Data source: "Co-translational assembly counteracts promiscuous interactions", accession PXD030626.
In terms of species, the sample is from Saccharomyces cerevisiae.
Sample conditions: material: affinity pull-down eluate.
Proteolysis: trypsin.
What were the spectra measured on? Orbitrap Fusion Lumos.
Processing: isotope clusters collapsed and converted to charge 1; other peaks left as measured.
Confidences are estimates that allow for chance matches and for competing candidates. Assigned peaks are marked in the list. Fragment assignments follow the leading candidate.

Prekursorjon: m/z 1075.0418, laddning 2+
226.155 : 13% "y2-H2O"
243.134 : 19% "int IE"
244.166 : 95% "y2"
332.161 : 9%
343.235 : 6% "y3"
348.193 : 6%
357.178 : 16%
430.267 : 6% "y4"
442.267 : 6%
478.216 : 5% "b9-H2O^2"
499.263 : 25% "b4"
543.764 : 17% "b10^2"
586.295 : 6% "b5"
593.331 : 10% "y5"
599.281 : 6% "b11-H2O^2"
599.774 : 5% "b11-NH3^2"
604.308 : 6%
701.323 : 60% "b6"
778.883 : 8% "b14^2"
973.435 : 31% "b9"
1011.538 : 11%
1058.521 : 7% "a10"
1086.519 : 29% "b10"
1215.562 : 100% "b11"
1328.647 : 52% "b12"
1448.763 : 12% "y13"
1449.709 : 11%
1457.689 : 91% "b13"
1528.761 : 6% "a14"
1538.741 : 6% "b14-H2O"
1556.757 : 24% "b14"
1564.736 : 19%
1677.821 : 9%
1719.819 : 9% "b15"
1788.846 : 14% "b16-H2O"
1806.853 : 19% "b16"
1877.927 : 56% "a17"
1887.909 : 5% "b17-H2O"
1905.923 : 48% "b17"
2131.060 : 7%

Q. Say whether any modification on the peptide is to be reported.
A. Yes, this peptide has deamidation on N6.

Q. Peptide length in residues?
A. It has 19 residues.

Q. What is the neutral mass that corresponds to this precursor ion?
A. In daltons, 2148.069, from (m/z − 1.00728) × 2.

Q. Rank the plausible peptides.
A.
  RVQDSN(+0.98)GSQIELEVYSVPK - 0.99

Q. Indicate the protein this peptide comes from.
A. Urea amidolyase (DUR1,2, P32528), residues 546 to 564.

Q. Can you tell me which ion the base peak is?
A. Assignment for m/z 1215.562: b11, i.e. the first 11 residues (RVQDSNGSQIE), charge 1+.

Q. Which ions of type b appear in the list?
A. b4, b5, b6, b9, b10, b11, b12, b13, b14, b15, b16 and b17.

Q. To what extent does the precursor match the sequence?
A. The computed m/z is 1075.0422; the error is therefore -0.4 ppm.